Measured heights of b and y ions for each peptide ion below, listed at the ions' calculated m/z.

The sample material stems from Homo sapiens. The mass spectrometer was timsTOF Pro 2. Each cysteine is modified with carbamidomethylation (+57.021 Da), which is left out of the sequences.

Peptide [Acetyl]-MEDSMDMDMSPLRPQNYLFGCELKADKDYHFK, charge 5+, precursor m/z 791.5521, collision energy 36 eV
294.181 318 = y2; 418.128 88 = b3; 431.240 88 = y3; 505.160 256 = b4
576.296 495 = y9^2+; 594.303 424 = y4; 632.838 999 = y10^2+; 709.330 88 = y5
952.452 354 = y7; 1151.584 186 = y9; 1187.070 530 = y19^2+

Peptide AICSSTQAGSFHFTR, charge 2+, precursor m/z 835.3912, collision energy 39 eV
276.167 594 = y2; 345.159 266 = b3; 423.235 316 = y3; 560.294 999 = y4
819.367 670 = b8; 851.416 847 = y7; 1050.512 911 = y9

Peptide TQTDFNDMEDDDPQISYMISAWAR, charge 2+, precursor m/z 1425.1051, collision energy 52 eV
432.235 773 = y3; 503.272 980 = y4; 590.305 999 = y5; 593.257 207 = b5
703.389 226 = y6; 822.326 659 = b7; 834.429 471 = y7; 953.367 434 = b8
997.492 905 = y8; 1082.410 547 = b9; 1084.524 565 = y9; 1312.463 905 = b11
1422.720 415 = y12; 1427.490 452 = b12; 1652.602 509 = b14

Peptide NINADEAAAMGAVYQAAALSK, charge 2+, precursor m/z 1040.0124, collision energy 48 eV
228.134 582 = b2; 234.145 154 = y2; 342.177 653 = b3; 347.229 318 = y3
413.214 686 = b4; 418.266 346 = y4; 489.303 439 = y5; 528.241 373 = b5
560.340 555 = y6; 657.284 999 = b6; 688.399 362 = y7; 728.321 401 = b7
799.358 450 = b8; 851.462 604 = y8; 870.395 478 = b9; 950.531 434 = y9
1001.436 192 = b10; 1021.568 500 = y10; 1058.457 126 = b11; 1078.589 659 = y11
1129.494 60 = b12; 1209.630 280 = y12; 1228.563 329 = b13; 1280.667 565 = y13
1351.704 483 = y14; 1422.741 55 = y15; 1551.784 599 = y16; 1661.759 159 = b17
1666.811 329 = y17

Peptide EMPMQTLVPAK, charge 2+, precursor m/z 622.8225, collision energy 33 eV
315.203 999 = y3; 358.143 504 = b3; 414.271 969 = y4; 527.355 232 = y5
628.403 282 = y6; 756.461 232 = y7; 831.374 242 = b7; 887.502 797 = y8
984.555 726 = y9

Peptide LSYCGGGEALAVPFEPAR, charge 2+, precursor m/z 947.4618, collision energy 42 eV
343.209 723 = y3; 472.251 468 = y4; 524.217 117 = b4; 581.239 489 = b5
619.320 531 = y5; 716.373 999 = y6; 815.441 298 = y7; 824.324 393 = b8
886.478 414 = y8; 895.361 436 = b9; 999.562 701 = y9; 1008.445 393 = b10
1070.599 276 = y10; 1079.483 701 = b11; 1178.551 308 = b12; 1199.642 138 = y11
1275.604 128 = b13; 1370.706 510 = y14; 1530.737 276 = y15

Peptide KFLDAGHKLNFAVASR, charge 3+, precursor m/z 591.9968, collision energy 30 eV
276.171 80 = b2; 333.188 147 = y3; 385.203 101 = b7^2+; 389.255 181 = b3
432.257 572 = y4; 449.251 703 = b8^2+; 503.294 832 = y5; 503.296 999 = y9^2+
504.282 270 = b4; 505.793 232 = b9^2+; 562.814 155 = b10^2+; 571.825 347 = y10^2+
575.319 92 = b5; 600.336 277 = y11^2+; 632.340 34 = b6; 635.854 415 = y12^2+
636.348 87 = b11^2+; 650.362 639 = y6; 671.867 150 = b12^2+; 693.368 584 = y13^2+
721.401 80 = b13^2+; 749.910 493 = y14^2+; 756.920 51 = b14^2+; 764.405 664 = y7
769.399 379 = b7; 823.444 316 = y15^2+; 877.489 630 = y8; 897.494 84 = b8
1005.584 104 = y9; 1010.578 108 = b9; 1124.621 65 = b10; 1142.643 67 = y10
1199.664 24 = y11; 1270.702 20 = y12; 1271.690 72 = b11; 1385.728 50 = y13

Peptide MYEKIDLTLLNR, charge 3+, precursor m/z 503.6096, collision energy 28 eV
289.162 149 = y2; 295.111 405 = b2; 402.246 823 = y3; 515.330 648 = y4
543.338 635 = y9^2+; 552.249 621 = b4; 607.859 999 = y10^2+; 616.378 985 = y5
665.333 364 = b5; 729.462 162 = y6; 780.360 419 = b6; 844.489 175 = y7
957.573 648 = y8; 994.491 324 = b8; 1085.668 135 = y9

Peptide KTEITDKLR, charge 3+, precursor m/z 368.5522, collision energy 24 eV
288.203 576 = y2; 316.690 999 = y5^2+; 416.298 966 = y3; 632.373 119 = y5
874.499 261 = y7

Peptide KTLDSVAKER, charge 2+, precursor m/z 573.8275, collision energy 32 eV
458.261 680 = b4; 503.294 967 = y4; 644.361 393 = b6; 689.394 542 = y6
715.398 234 = b7; 804.421 244 = y7; 917.505 999 = y8; 1018.553 478 = y9

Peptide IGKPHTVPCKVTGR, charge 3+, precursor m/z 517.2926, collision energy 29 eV
267.163 418 = b5^2+; 280.679 388 = y5^2+; 299.208 227 = b3; 317.687 234 = b6^2+
333.188 200 = y3; 367.221 301 = b7^2+; 396.261 77 = b4; 409.221 501 = y7^2+
432.257 999 = y4; 458.755 167 = y8^2+; 495.763 164 = b9^2+; 533.319 80 = b5
559.811 37 = b10^2+; 560.352 404 = y5; 577.809 344 = y10^2+; 626.335 765 = y11^2+
634.367 147 = b6; 690.382 40 = y12^2+; 718.893 261 = y13^2+; 720.382 368 = y6
733.436 190 = b7; 817.435 802 = y7; 916.503 127 = y8; 990.519 100 = b9
1017.551 230 = y9; 1154.610 80 = y10